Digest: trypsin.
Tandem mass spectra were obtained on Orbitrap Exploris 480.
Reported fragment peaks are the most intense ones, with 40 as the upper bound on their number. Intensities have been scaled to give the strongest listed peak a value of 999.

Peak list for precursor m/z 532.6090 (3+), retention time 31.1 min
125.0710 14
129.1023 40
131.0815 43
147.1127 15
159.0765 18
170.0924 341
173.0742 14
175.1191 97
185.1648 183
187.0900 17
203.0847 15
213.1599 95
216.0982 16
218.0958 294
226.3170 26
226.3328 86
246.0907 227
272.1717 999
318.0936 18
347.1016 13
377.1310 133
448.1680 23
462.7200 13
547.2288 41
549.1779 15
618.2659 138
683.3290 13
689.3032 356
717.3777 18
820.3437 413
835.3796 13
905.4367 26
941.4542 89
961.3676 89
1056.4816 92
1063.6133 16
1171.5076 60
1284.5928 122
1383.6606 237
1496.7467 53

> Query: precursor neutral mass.
Result 1594.805 Da; calc: (m/z − 1.00728) × 3.

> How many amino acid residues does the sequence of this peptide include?
The peptide is 13 residues long.

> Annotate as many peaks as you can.
175.1191 y1 +R, 941.4542 y7, 1056.4816 y8 +D, 1171.5076 y9 +D, 1284.5928 y10 +L, 1383.6606 y11 +V, 1496.7467 y12 +L, 213.1599 b2 +VL, 462.7200 y7-NH3^2+, 683.3290 y11-H2O^2+, 185.1648 a2

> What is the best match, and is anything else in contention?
{"VLVLDDTNHERER": "confident, 99%"}
Likely also present: NMMAAC[+57.0215]DPR/2 at m/z 533.22, with 246.0907 b2, 272.1717 y2, 377.1310 b3, 448.1680 b4, 547.2288 y4, 618.2659 y5, 689.3032 y6, 820.3437 y7